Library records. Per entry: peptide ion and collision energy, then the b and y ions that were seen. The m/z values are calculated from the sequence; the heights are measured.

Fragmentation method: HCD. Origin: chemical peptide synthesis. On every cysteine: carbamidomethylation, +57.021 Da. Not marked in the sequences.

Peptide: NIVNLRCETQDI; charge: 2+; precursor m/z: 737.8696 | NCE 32
132.102 / 16.0 y1
228.134 / 100.0 b2
247.129 / 22.0 y2
327.203 / 26.0 b3
375.187 / 5.0 y3
441.246 / 6.0 b4
476.235 / 2.0 y4
554.330 / 4.0 b5
710.431 / 12.0 b6
870.461 / 4.0 b7
921.409 / 24.0 y7
999.504 / 28.0 b8
1034.494 / 17.0 y8
1100.552 / 19.0 b9
1148.536 / 64.0 y9
1228.610 / 10.0 b10
1247.605 / 80.0 y10
1343.637 / 11.0 b11

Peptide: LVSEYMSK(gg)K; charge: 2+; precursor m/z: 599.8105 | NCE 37
147.113 / 13.0 y1
213.160 / 48.0 b2
300.192 / 7.0 b3
389.251 / 52.0 y2
476.283 / 81.0 y3
607.323 / 54.0 y4
770.387 / 53.0 y5
899.429 / 15.0 y6
986.461 / 100.0 y7
1085.530 / 8.0 y8

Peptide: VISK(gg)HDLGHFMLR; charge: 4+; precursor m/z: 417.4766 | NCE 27
175.119 / 5.0 y1
213.160 / 10.0 b2
283.660 / 3.0 y4 2+
288.203 / 6.0 y2
330.173 / 4.0 y8 3+
352.189 / 15.0 y5 2+
375.859 / 4.0 y9 3+
380.700 / 9.0 y6 2+
419.243 / 19.0 y3
437.242 / 16.0 y7 2+
456.572 / 8.0 y10 3+
460.568 / 3.0 b11 3+
485.582 / 100.0 y11 3+
494.755 / 11.0 y8 2+
498.262 / 2.0 b12 3+
523.277 / 45.0 y12 3+
551.294 / 3.0 b9 2+
563.285 / 50.0 y9 2+
566.312 / 38.0 y4
684.354 / 7.0 y10 2+
703.371 / 4.0 y5
727.870 / 24.0 y11 2+
760.392 / 8.0 y6
873.476 / 5.0 y7
988.503 / 5.0 y8
1125.562 / 1.0 y9

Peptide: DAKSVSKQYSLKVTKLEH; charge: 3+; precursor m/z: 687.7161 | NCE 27
156.077 / 100.0 y1
285.119 / 9.3 y2
315.166 / 7.0 b3
398.203 / 7.0 y3
402.198 / 7.0 b4
427.758 / 4.7 y7 2+
501.267 / 9.3 b5
527.816 / 4.7 y9 2+
604.320 / 4.7 b11 2+
609.348 / 4.7 y10 2+
627.346 / 9.3 y5
668.367 / 11.6 b12 2+
673.377 / 7.0 y11 2+
717.901 / 9.3 b13 2+
726.414 / 11.6 y6
780.941 / 14.0 y13 2+
830.475 / 11.6 y14 2+
854.509 / 9.3 y7
873.991 / 44.2 y15 2+
889.015 / 7.0 b16 2+
938.039 / 4.7 y16 2+
953.536 / 30.2 b17 2+
967.594 / 4.7 y8

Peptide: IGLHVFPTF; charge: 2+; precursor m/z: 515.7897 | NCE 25
166.086 / 100.0 y1
171.113 / 6.0 b2
267.134 / 14.0 y2
334.200 / 4.0 b6 2+
364.187 / 36.0 y3
382.726 / 12.0 b7 2+
421.256 / 6.0 b4
433.250 / 15.0 b8 2+
511.255 / 4.0 y4
520.324 / 24.0 b5
667.393 / 69.0 b6
764.445 / 7.0 b7
865.493 / 54.0 b8
917.488 / 4.0 y8

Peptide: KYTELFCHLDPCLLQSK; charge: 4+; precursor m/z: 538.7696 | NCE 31
147.113 / 8.0 y1
234.145 / 25.0 y2
238.147 / 4.0 y4 2+
292.166 / 4.0 b2
362.203 / 19.0 y3
423.231 / 12.0 y7 2+
475.287 / 79.0 y4
522.256 / 8.0 b4
540.253 / 7.0 b8 2+
588.372 / 47.0 y5
596.795 / 6.0 b9 2+
635.340 / 10.0 b5
654.308 / 100.0 b10 2+
685.831 / 7.0 y11 2+
702.834 / 12.0 b11 2+
748.402 / 9.0 y6
759.366 / 1.0 y12 2+
782.408 / 3.0 b6
782.850 / 28.0 b12 2+
839.392 / 6.0 b13 2+
845.455 / 4.0 y7
942.439 / 2.0 b7
1079.498 / 1.0 b8
1192.582 / 4.0 b9
1307.609 / 9.0 b10

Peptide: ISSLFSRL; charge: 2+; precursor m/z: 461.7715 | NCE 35
132.102 / 3.0 y1
201.123 / 19.0 b2
375.235 / 12.0 y3
522.303 / 60.0 y4
635.388 / 22.0 y5
722.420 / 77.0 y6
791.441 / 9.0 b7
809.452 / 100.0 y7

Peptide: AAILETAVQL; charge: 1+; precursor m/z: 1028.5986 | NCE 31
256.166 / 100.0 b3
260.160 / 31.6 y2
359.229 / 13.7 y3
369.250 / 53.7 b4
498.292 / 44.2 b5
531.314 / 9.5 y5
599.340 / 47.4 b6
670.377 / 72.6 b7
769.445 / 26.3 b8

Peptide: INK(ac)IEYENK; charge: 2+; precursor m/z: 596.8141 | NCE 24
147.113 / 9.0 y1
228.134 / 38.0 b2
261.156 / 24.0 y2
390.198 / 12.0 y3
398.240 / 93.0 b3
483.251 / 30.0 y7 2+
511.324 / 19.0 b4
540.272 / 57.0 y8 2+
553.262 / 36.0 y4
640.366 / 11.0 b5
682.304 / 82.0 y5
795.388 / 100.0 y6
803.430 / 5.0 b6
932.472 / 6.0 b7
965.494 / 91.0 y7
1046.515 / 2.0 b8
1079.537 / 46.0 y8

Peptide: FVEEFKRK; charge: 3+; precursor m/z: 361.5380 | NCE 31
147.113 / 100.0 y1
216.158 / 4.5 y3 2+
247.144 / 6.1 b2
289.692 / 45.5 y4 2+
303.214 / 31.8 y2
354.214 / 15.1 y5 2+
418.735 / 66.7 y6 2+
431.309 / 34.8 y3
468.269 / 90.9 y7 2+
578.377 / 63.6 y4
707.420 / 72.7 y5
836.462 / 42.4 y6

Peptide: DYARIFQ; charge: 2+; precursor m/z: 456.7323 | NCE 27
147.076 / 28.0 y1
279.098 / 10.0 b2
294.145 / 11.0 y2
383.698 / 3.0 b6 2+
506.236 / 14.0 b4
563.330 / 15.0 y4
619.320 / 18.0 b5
634.367 / 100.0 y5
766.388 / 31.0 b6
797.430 / 4.0 y6